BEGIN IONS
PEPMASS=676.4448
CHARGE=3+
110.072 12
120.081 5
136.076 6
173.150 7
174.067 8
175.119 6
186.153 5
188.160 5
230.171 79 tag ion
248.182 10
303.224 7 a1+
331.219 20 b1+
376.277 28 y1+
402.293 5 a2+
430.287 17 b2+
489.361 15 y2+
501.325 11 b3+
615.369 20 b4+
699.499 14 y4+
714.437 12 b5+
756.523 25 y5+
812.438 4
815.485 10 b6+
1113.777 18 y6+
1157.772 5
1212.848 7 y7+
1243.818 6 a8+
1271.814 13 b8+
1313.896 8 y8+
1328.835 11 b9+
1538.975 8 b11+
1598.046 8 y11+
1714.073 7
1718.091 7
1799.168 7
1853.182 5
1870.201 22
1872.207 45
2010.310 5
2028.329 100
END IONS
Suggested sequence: (tmt)-TVANVTVK(tmt)GPILK(tmt)
How sure: high, 99%
Modifications: a TMT 6/10/11-plex tag on the N-terminus, a TMT 6/10/11-plex tag on K8 and a TMT 6/10/11-plex tag on K13
Elemental formula: C85[13C]12H170N19[15N]3O23
Matched intensity: 56%
Backbone bonds with an ion: 11 of 12
Protein: Obscurin-like protein 1 (OBSL1, O75147)
Species: Homo sapiens

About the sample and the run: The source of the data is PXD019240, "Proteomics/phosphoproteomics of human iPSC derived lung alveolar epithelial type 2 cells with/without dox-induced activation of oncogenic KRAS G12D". The biological material was derived from Homo sapiens. The sample: strain: iPSC line with NKX2-1 GFP and SFTPC tdTomato reporters; material: iPSC-derived alveolar epithelial type 2 cells; genotype: doxycycline-inducible KRAS G12D in AAVS1; extract: whole proteome; tmt mix: doxycycline vs vehicle. Digestion was done with trypsin. The instrument was Q Exactive HF-X. Where isotope peaks gave a fragment's charge, it was converted to its singly charged m/z.